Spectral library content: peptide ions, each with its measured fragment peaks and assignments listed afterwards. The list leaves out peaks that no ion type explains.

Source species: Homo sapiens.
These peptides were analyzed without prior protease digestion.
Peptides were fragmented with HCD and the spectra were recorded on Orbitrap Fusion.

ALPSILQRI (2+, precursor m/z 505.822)
(84.044, 3) (imm(Q-NH3))
(86.096, 52) (imm(L/I))
(101.071, 3) (imm(Q))
(132.102, 11) (y1)
(157.097, 6) (PS-CO internal)
(157.134, 18) (a2)
(167.082, 4) (PS-H2O internal)
(173.128, 6) (SI-CO internal)
(185.092, 10) (PS internal)
(185.128, 11) (b2)
(199.181, 3) (IL-CO internal)
(201.123, 4) (SI internal)
(227.175, 2) (IL internal)
(242.150, 3) (LQ internal)
(271.176, 1) (y2-NH3)
(280.166, 4) (LPS-H2O internal)
(288.203, 2) (y2)
(298.176, 4) (LPS internal)
(399.235, 2) (y3-NH3)
(404.757, 2) (y7-H2O^2)
(411.260, 1) (LPSI internal)
(413.762, 100) (y7^2)
(416.262, 10) (y3)
(440.275, 1) (b8^2)
(464.287, 1) (b5-H2O)
(529.346, 18) (y4)
(642.430, 13) (y5)
(695.419, 1) (PSILQR internal)
(729.462, 27) (y6)
(808.498, 1) (y7-H2O)
(826.514, 33) (y7)
Confidence in the match: confident, 99%

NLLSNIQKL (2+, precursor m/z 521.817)
(84.044, 10) (imm(Q-NH3))
(84.081, 61) (imm(K-NH3))
(86.096, 100) (imm(L/I))
(87.055, 10) (a1)
(101.071, 6) (imm(Q))
(132.102, 9) (y1)
(173.128, 6) (LS-CO internal)
(183.113, 20) (LS-H2O internal)
(199.180, 12) (LL-CO internal)
(200.139, 86) (a2)
(201.123, 4) (LS internal)
(202.082, 12) (SN internal)
(227.176, 6) (LL internal)
(228.134, 44) (b2)
(242.150, 5) (IQ internal)
(257.161, 4) (QK internal)
(260.197, 18) (y2)
(297.156, 4) (LSN-H2O internal)
(315.166, 12) (LSN internal)
(341.218, 19) (b3)
(370.245, 6) (y3-H2O)
(371.229, 5) (y3-NH3)
(388.256, 7) (y3)
(400.255, 4) (a4)
(428.251, 5) (b4)
(456.269, 6) (b8^2)
(512.812, 6) (precursor-H2O^2)
(513.307, 7) (precursor-NH3^2)
(615.384, 6) (y5)
(655.378, 5) (b6)
(684.404, 4) (y6-H2O)
(702.414, 46) (y6)
(766.411, 3) (b7-NH3)
(783.435, 7) (b7)
(798.472, 5) (y7-NH3)
(815.498, 72) (y7)
Confidence in the match: confident, 99%

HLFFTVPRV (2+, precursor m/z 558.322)
(86.097, 41) (imm(L/I))
(110.072, 100) (imm(H))
(120.081, 17) (imm(F))
(197.130, 4) (VP internal)
(223.157, 54) (a2)
(233.167, 5) (LF-CO internal)
(251.152, 61) (b2)
(254.163, 3) (PR internal)
(257.163, 6) (y2-NH3)
(261.162, 4) (LF internal)
(267.151, 6) (FF-CO internal)
(295.146, 5) (FF internal)
(354.216, 16) (y3-NH3)
(371.243, 9) (y3)
(378.184, 7) (FFT-H2O internal)
(380.211, 16) (b3-H2O)
(396.195, 5) (FFT internal)
(398.222, 6) (b3)
(470.313, 3) (y4)
(549.321, 6) (precursor-H2O^2)
(571.361, 8) (y5)
(718.430, 20) (y6)
(865.500, 90) (y7)
(978.585, 28) (y8)
Confidence in the match: confident, 99%